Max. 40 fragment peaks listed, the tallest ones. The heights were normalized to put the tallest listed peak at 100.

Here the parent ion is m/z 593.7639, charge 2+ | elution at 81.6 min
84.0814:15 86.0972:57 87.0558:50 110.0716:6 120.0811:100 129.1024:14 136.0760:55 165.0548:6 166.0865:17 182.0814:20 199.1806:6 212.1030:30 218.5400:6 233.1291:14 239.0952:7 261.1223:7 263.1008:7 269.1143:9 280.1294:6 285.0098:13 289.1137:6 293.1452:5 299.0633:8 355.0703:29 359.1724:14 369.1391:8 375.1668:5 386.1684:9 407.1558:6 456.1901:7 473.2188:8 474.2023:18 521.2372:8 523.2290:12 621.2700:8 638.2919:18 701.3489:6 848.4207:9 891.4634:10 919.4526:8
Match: SSNPYPNFNF
Estimated probability: 0.99
Modified residues: none
Chemical formula: C55H71N13O17
Precursor error: +3.5 ppm
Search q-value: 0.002
Source protein: L-aminoadipate-semialdehyde dehydrogenase-phosphopantetheinyl transferase (AASDHPPT, Q9NRN7)
Location: 98-107
Taxon: Homo sapiens
Neutral mass: 1185.513 Da
Fragment assignments:
84.0814 15 unassigned
86.0972 57 unassigned
87.0558 50 imm(N)
110.0716 6 unassigned
120.0811 100 imm(F)
129.1024 14 unassigned
136.0760 55 imm(Y)
165.0548 6 unassigned
166.0865 17 y(1)
182.0814 20 unassigned
199.1806 6 unassigned
212.1030 30 unassigned
218.5400 6 unassigned
233.1291 14 unassigned
239.0952 7 unassigned
261.1223 7 a(3)
263.1008 7 y(2)-NH3
269.1143 9 unassigned
280.1294 6 y(2)
285.0098 13 unassigned
289.1137 6 b(3)
293.1452 5 unassigned
299.0633 8 unassigned
355.0703 29 unassigned
359.1724 14 internal PNF
369.1391 8 b(4)-NH3
375.1668 5 internal NPY
386.1684 9 b(4)
407.1558 6 unassigned
456.1901 7 unassigned
473.2188 8 unassigned
474.2023 18 unassigned
521.2372 8 unassigned
523.2290 12 y(4)-H2O
621.2700 8 y(5)-NH3
638.2919 18 y(5)
701.3489 6 unassigned
848.4207 9 unassigned
891.4634 10 unassigned
919.4526 8 unassigned

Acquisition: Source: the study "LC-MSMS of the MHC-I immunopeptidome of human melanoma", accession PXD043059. Organism: Homo sapiens. Recorded for this sample: extract: MHC class I immunoprecipitated peptides. The workflow contained no protease digestion step. Instrument = orbitrap.